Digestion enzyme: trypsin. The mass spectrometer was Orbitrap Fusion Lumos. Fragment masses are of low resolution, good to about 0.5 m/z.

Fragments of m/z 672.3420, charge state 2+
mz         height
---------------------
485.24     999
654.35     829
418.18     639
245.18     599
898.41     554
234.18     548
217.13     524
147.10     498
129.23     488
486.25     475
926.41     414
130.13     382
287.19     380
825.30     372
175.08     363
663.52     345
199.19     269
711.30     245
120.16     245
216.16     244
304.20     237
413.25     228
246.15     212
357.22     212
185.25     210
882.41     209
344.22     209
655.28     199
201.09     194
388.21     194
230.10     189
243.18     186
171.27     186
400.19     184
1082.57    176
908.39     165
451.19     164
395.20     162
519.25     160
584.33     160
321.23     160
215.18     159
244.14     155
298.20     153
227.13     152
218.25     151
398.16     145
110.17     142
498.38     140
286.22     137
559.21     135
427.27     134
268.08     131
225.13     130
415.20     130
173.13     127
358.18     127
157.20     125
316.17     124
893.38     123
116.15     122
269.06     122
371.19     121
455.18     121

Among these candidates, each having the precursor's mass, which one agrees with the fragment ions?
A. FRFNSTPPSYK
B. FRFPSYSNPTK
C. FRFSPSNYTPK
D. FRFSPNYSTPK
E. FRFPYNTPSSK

Option E: FRFPYNTPSSK. b and y ion matches: 4 for A, 5 for B, 5 for C, 6 for D and 12 for E.

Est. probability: 0.99
Ions assigned: 418.18 = y(4), 234.18 = y(2), 147.10 = y(1), 926.41 = b(7), 287.19 = b(2)-NH3, 825.30 = b(6), 663.52 = prec-H2O^2+, 711.30 = b(5), 304.20 = b(2), 400.19 = y(4)-H2O, 908.39 = b(7)-H2O, 451.19 = b(3), 519.25 = y(5), 321.23 = y(3), 286.22 = b(2)-H2O, 893.38 = y(8)